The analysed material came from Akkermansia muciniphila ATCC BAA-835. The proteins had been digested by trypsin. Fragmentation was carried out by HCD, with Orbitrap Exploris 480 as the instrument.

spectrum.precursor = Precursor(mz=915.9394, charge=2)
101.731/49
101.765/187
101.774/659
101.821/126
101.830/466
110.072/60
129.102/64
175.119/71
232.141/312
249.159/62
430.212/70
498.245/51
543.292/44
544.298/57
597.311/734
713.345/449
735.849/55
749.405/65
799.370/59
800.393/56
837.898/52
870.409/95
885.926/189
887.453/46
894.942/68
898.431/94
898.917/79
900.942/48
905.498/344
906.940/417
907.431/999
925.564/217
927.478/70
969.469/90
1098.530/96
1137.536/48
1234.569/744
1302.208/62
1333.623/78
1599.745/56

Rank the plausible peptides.
LYEGNREVASDVHEGR (prob. 0.99)

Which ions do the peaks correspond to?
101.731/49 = none
101.765/187 = none
101.774/659 = none
101.821/126 = none
101.830/466 = none
110.072/60 = H immonium
129.102/64 = none
175.119/71 = y1
232.141/312 = y2
249.159/62 = a2
430.212/70 = none
498.245/51 = y4
543.292/44 = none
544.298/57 = none
597.311/734 = y5
713.345/449 = y13^2
735.849/55 = b13^2
749.405/65 = none
799.370/59 = y7
800.393/56 = none
837.898/52 = none
870.409/95 = y8
885.926/189 = none
887.453/46 = none
894.942/68 = none
898.431/94 = none
898.917/79 = none
900.942/48 = none
905.498/344 = none
906.940/417 = parent-H2O^2
907.431/999 = parent-NH3^2
925.564/217 = none
927.478/70 = none
969.469/90 = y9
1098.530/96 = y10
1137.536/48 = none
1234.569/744 = b11
1302.208/62 = none
1333.623/78 = b12
1599.745/56 = b14

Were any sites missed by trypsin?
The chain stayed uncut after R6, which makes 1.

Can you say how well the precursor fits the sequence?
Referenced to the computed m/z of 915.9401, the error is -0.8 ppm.